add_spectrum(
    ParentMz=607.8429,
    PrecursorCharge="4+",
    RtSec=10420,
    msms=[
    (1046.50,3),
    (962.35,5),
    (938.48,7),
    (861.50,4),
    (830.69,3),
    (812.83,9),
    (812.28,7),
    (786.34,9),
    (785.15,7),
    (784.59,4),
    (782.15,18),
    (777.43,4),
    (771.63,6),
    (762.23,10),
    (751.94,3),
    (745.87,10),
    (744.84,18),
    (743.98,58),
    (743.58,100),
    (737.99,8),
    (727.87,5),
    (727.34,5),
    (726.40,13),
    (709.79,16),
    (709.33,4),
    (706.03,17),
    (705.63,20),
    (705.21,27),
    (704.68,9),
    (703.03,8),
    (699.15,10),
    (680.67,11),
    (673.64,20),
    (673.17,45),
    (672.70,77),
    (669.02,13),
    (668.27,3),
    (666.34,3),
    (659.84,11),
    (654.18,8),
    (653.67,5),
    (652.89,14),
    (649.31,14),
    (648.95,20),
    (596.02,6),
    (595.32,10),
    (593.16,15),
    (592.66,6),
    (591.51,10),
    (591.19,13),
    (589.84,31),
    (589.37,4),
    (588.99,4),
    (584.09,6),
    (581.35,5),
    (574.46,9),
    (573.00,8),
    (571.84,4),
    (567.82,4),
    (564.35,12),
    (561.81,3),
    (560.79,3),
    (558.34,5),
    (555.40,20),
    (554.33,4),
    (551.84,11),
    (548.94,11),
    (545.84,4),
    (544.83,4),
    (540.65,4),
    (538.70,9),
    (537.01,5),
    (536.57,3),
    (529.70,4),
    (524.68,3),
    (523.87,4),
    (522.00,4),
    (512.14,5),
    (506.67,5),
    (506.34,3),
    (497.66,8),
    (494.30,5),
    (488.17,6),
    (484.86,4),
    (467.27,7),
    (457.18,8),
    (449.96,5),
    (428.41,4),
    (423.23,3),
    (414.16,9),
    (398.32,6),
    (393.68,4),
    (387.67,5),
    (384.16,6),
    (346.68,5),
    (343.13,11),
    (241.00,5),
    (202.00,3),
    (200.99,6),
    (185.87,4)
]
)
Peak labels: 200.99 [b2+], 414.16 [b4+], 595.32 [y9++], 648.95 [y15+++], 652.89 [y10++], 672.70 [y16+++], 705.63 [y17+++], 709.79 [y11++], 743.58 [y18+++]
Peptide: SLNVALRQELDLYIC(cam)LRPVR (very high, 99%)
Modifications: carbamidomethylation on C15
Chemical formula: C107H182N32O30S
Monoisotopic mass: 2427.3420 Da
Intensity explained: 26%
Source protein: Isocitrate dehydrogenase [NADP] (icd, P08200)
Species: Escherichia coli
Order not shown by the fragments: S1-L2, L6-E9, L12-R20

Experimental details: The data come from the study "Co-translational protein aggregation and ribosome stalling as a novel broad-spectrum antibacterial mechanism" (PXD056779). The sample was prepared from Escherichia coli. The sample: material: cells. Enzymatic digestion was performed using trypsin. The peptides were measured on LTQ Orbitrap Elite. Fragment masses are of low resolution, good to about 0.5 m/z.